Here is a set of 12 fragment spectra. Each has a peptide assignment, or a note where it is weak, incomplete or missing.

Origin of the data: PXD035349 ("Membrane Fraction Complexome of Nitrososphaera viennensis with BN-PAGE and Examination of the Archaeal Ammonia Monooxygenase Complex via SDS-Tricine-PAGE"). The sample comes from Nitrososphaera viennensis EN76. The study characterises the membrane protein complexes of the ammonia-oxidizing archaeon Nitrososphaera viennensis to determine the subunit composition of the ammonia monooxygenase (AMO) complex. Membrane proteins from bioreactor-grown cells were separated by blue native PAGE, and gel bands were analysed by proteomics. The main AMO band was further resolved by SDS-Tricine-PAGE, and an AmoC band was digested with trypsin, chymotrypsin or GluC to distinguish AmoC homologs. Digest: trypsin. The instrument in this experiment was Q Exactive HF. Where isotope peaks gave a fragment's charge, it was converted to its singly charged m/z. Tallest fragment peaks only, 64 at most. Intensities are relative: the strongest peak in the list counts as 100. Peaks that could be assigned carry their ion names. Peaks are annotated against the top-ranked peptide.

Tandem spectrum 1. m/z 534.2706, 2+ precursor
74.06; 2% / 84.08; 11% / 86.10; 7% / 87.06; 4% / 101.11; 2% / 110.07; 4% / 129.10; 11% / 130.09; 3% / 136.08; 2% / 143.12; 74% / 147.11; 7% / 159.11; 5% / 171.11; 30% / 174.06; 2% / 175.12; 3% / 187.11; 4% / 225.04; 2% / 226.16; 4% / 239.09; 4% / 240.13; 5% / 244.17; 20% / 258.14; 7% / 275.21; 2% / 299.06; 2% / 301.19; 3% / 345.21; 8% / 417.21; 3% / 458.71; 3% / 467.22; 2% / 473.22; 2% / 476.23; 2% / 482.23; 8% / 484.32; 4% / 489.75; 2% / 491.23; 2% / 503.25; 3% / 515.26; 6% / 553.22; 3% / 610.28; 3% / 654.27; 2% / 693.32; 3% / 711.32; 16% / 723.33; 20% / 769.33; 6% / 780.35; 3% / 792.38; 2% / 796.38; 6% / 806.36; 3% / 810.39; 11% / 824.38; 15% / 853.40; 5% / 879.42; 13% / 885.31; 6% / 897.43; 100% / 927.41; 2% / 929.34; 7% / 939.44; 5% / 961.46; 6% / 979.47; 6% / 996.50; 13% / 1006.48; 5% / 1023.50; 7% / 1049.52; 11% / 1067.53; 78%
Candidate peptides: unassigned
Neutral mass: 1066.527 Da

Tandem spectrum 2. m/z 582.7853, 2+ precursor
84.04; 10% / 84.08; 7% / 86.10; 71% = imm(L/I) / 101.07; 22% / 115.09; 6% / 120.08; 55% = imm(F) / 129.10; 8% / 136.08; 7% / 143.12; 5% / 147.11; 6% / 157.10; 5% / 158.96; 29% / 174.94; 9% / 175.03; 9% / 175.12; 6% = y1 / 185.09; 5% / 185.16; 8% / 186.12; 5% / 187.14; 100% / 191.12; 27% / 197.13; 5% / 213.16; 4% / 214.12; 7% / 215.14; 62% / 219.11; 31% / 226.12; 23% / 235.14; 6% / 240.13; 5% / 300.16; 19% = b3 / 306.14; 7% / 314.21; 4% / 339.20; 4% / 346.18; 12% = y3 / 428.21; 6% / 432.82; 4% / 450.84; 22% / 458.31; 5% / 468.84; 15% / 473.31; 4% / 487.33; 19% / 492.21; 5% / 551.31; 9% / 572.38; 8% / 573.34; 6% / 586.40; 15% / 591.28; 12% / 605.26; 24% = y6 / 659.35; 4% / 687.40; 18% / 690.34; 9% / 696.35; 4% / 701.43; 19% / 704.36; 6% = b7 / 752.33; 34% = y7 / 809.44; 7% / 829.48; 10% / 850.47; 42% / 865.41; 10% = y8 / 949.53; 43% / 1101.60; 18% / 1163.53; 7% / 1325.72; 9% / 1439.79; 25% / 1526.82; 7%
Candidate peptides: {"ADILFGSN(deam)GNR": 0.80}
Neutral mass: 1163.556 Da

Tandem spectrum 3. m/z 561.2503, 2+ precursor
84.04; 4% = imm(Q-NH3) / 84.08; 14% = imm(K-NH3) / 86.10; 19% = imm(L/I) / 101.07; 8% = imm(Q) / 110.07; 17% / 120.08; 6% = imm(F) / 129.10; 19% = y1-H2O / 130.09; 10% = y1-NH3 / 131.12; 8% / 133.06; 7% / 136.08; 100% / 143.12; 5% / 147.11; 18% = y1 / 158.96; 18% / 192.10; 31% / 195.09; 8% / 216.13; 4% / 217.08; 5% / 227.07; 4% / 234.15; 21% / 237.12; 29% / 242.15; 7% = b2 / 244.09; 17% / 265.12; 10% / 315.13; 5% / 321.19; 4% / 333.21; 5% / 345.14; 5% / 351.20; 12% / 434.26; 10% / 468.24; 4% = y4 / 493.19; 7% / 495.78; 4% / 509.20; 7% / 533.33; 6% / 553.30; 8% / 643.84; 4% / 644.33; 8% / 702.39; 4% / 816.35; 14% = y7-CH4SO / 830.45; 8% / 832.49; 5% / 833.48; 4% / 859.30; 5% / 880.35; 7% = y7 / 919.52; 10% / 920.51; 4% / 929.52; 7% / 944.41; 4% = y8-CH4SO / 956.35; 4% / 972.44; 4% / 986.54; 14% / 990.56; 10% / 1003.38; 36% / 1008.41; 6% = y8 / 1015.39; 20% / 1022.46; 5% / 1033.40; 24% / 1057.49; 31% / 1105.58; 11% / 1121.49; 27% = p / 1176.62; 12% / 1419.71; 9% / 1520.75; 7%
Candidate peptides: {"LQM(ox)QDSSFK plus a sodium ion in place of a proton (+21.982 Da), site not determined": 0.35}
Neutral mass: 1120.486 Da

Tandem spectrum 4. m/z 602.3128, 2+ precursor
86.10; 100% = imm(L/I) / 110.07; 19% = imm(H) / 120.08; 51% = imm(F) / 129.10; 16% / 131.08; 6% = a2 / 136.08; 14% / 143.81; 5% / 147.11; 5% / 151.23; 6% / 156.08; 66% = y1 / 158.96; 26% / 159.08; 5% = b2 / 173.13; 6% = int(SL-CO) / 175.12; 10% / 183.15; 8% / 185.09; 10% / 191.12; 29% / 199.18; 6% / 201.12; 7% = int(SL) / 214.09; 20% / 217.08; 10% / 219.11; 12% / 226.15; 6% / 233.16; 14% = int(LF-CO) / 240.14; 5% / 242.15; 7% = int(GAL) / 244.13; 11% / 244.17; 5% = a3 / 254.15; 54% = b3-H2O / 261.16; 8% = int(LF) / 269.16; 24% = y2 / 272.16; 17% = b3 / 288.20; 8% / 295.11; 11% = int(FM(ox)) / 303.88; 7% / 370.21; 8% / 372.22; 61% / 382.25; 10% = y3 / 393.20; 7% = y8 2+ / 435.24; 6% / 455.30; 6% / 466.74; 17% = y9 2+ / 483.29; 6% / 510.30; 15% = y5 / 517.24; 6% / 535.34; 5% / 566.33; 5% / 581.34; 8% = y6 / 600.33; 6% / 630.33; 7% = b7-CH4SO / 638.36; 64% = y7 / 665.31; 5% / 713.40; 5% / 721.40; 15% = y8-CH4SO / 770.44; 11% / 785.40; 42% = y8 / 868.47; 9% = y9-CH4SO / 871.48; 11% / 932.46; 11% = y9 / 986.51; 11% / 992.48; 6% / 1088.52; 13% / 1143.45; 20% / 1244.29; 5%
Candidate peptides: {"ASLFM(ox)GAGALLH": 0.99}
Formula: C54H86N14O15S
Intensity explained: 60%
Backbone bonds with an ion: 9 of 11
From protein: NADH-quinone oxidoreductase subunit L (nuoL, A0A060HJE3)
Residues: 387-398
Neutral mass: 1202.611 Da
Cleavage: one end was not made by the enzyme
Order not fixed by the main ion series: A1-S2, G8-A9

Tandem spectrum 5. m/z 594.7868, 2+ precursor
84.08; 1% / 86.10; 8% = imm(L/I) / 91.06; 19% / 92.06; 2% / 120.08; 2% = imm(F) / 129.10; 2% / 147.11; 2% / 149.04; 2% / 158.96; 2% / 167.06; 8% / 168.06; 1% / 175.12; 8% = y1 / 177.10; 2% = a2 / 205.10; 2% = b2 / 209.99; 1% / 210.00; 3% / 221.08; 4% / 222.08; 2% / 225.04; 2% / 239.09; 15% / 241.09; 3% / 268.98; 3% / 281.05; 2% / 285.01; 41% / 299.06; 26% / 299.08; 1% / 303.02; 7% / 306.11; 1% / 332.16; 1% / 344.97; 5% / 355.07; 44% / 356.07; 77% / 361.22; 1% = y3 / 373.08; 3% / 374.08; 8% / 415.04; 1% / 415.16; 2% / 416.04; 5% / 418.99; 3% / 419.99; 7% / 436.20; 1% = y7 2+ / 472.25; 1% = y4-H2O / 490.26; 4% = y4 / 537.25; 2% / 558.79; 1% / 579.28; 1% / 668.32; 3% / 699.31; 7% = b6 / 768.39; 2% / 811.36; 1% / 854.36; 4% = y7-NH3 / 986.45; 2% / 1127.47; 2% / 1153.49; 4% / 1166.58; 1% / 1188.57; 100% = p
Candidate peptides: {"GFLPFDESVR and a sodium ion in place of a proton (+21.982 Da), position not fixed by the fragments": 0.40}
Neutral mass: 1187.559 Da

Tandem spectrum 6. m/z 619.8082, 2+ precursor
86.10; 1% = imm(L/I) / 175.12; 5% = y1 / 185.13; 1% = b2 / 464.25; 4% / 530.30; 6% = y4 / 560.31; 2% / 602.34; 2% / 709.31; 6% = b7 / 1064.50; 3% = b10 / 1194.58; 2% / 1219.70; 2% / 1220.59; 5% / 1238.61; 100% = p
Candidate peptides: {"LATQASDQVQR, carrying a sodium ion in place of a proton (+21.982 Da) at an undetermined site": 0.40}
Neutral mass: 1237.602 Da

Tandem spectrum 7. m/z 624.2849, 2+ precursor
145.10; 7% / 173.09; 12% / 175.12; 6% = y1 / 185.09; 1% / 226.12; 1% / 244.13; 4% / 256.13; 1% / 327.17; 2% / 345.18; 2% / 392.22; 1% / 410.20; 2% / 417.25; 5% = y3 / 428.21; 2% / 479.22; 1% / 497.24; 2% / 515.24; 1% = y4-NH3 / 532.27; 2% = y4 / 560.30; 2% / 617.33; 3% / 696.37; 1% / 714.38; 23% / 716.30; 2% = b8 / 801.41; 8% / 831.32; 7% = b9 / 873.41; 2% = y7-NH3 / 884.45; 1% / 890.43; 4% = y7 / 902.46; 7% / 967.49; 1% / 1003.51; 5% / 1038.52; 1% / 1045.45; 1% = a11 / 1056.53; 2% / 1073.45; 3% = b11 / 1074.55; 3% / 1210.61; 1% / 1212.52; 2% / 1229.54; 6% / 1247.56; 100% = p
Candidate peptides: {"GGGGESRDDIER": 0.85}
Formula: C47H78N18O22
Intensity explained: 56%
Backbone bonds with an ion: 4 of 11
From protein: Putative ammonia monooxygenase-associated protein (amoX, A0A060HKG4)
Residues: 18-29
Neutral mass: 1246.555 Da
Cleavage: one end was not made by the enzyme
Order not fixed by the main ion series: G1-E5, S6-D8, I10-E11

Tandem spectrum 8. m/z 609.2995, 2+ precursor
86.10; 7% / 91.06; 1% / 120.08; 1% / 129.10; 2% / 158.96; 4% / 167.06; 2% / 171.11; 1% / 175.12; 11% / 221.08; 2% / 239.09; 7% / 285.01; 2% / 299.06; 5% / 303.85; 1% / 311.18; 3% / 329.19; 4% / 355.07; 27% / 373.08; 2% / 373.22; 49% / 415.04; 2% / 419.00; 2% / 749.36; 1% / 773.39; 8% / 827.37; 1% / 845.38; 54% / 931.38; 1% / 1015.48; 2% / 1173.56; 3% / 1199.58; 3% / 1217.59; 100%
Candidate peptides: no peptide assigned
Neutral mass: 1216.584 Da

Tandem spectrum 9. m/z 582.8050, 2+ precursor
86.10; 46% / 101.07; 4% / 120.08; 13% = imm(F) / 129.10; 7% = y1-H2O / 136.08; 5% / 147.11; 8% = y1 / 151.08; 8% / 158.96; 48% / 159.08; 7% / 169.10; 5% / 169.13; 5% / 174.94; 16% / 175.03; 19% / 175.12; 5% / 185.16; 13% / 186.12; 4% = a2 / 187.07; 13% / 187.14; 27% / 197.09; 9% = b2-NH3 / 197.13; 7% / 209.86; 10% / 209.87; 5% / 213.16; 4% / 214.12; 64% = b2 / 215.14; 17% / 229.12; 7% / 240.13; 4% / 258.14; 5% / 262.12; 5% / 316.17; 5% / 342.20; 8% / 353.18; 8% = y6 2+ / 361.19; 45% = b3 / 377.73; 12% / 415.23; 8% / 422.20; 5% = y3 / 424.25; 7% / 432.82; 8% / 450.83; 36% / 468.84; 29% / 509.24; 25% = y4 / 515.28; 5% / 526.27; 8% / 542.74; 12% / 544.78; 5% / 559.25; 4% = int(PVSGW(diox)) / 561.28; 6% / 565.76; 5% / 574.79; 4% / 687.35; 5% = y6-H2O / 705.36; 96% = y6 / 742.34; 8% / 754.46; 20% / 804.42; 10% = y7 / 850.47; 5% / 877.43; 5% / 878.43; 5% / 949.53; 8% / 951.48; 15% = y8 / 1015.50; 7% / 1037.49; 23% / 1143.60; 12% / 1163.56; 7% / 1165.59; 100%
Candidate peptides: {"VNFVPVSGW(diox)K": 0.85}
Formula: C55H81N13O15
Intensity explained: 33%
Backbone bonds with an ion: 6 of 9
From protein: Elongation factor 1-alpha (ef1a, A0A060HQ54)
Residues: 188-197
Neutral mass: 1163.595 Da
Order not fixed by the main ion series: V1-N2, P5-V6, G8-W9

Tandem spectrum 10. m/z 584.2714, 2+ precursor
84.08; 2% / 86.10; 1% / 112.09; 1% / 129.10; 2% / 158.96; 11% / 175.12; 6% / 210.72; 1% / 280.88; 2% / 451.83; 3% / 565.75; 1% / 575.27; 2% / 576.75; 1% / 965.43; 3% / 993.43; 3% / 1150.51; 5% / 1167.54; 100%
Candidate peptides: unassigned
Neutral mass: 1166.528 Da

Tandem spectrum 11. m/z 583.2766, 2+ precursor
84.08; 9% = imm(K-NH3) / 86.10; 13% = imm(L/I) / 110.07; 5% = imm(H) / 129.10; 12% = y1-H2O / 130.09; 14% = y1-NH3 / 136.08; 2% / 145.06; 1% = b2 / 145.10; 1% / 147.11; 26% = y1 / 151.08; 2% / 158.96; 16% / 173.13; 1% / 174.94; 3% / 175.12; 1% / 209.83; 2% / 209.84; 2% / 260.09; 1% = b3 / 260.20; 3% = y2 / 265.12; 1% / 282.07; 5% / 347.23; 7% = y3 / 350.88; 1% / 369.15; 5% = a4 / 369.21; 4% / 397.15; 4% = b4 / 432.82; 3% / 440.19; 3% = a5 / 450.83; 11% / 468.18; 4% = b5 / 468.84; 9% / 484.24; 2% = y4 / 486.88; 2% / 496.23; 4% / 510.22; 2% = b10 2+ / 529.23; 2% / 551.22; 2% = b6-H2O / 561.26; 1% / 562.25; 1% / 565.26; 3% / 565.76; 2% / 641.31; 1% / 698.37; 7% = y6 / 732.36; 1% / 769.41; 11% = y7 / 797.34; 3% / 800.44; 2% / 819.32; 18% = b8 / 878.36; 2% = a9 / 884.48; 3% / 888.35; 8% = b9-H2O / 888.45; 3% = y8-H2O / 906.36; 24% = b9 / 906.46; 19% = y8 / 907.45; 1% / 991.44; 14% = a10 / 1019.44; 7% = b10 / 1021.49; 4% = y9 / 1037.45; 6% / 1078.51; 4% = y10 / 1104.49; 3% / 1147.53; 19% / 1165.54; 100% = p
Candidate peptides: {"SGDHATLDSIK with a sodium ion in place of a proton (+21.982 Da) (unlocalised)": 0.90}
From protein: Uncharacterized protein (NVIE_017410, A0A060HKK3)
Residues: 146-156
Neutral mass: 1164.539 Da

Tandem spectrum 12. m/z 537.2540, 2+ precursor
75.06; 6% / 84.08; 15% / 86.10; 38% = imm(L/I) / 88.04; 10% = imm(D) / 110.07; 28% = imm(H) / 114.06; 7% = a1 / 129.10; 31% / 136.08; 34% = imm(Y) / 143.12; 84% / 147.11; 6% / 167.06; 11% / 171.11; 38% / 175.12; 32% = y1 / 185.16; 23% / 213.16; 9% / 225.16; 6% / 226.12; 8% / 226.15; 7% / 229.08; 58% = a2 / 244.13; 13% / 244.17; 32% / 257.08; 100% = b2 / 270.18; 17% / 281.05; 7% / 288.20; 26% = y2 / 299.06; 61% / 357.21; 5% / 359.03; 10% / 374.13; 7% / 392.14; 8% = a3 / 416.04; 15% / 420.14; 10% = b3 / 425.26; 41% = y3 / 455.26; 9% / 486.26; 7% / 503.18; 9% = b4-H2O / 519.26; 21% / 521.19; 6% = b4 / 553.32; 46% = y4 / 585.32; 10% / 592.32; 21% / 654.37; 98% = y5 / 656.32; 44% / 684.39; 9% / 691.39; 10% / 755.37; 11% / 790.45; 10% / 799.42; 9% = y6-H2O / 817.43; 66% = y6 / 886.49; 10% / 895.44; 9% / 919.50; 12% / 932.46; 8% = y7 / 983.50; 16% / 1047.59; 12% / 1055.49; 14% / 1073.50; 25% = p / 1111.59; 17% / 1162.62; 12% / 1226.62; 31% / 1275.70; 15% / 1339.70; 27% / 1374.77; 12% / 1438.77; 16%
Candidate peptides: {"(+26)-DDYTQHLR": 0.85}
Intensity explained: 46%
Backbone bonds with an ion: 7 of 7
From protein: Protein translocase SecE subunit (secE, A0A060HV35)
Residues: 24-31
Neutral mass: 1072.493 Da
Order not fixed by the main ion series: none